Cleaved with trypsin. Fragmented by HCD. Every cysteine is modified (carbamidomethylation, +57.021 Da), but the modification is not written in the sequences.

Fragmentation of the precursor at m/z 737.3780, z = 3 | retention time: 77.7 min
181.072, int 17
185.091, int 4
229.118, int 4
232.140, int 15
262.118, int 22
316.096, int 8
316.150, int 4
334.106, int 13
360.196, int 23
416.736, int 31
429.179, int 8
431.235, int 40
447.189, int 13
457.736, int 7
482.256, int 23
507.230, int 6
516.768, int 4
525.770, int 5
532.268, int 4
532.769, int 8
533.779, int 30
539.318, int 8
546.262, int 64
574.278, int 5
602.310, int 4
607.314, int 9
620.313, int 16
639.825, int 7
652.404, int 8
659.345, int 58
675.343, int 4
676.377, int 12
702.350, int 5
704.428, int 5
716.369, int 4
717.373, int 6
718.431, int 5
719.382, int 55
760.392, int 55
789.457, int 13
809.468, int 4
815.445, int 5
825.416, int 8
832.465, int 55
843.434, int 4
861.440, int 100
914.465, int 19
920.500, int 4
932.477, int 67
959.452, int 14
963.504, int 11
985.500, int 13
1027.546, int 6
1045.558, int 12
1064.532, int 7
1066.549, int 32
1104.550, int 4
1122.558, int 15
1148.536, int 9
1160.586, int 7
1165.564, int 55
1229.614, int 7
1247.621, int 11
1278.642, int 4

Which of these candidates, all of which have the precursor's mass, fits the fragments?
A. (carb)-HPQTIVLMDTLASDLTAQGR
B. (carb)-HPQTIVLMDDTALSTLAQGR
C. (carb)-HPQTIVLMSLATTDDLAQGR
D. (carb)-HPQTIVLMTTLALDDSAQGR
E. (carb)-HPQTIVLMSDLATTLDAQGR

Result: E, (carb)-HPQTIVLMSDLATTLDAQGR.

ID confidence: 99%
Peak assignments:
- 181.072: b(1)
- 229.118: internal-DL
- 232.140: y(2)
- 316.096: internal-MSD-H2O
- 316.150: internal-SDL
- 334.106: internal-MSD
- 360.196: y(3)
- 416.736: b(7)++
- 431.235: y(4)
- 447.189: internal-LMSD
- 457.736: y(9)-H2O++
- 482.256: b(8)++
- 507.230: b(4)
- 516.768: b(9)-H2O++
- 525.770: b(9)++
- 539.318: internal-PQTIV
- 546.262: y(5)
- 574.278: b(10)-H2O++
- 620.313: b(5)
- 639.825: b(11)++
- 652.404: internal-PQTIVL
- 659.345: y(6)
- 675.343: b(12)++
- 702.350: b(6)-NH3
- 719.382: b(6)
- 760.392: y(7)
- 815.445: b(7)-NH3
- 832.465: b(7)
- 843.434: y(8)-H2O
- 861.440: y(8)
- 914.465: y(9)-H2O
- 932.477: y(9)
- 963.504: b(8)
- 1027.546: y(10)-H2O
- 1045.558: y(10)
- 1148.536: b(10)-NH3
- 1160.586: y(11)
- 1165.564: b(10)
- 1229.614: y(12)-H2O
- 1247.621: y(12)
- 1278.642: b(11)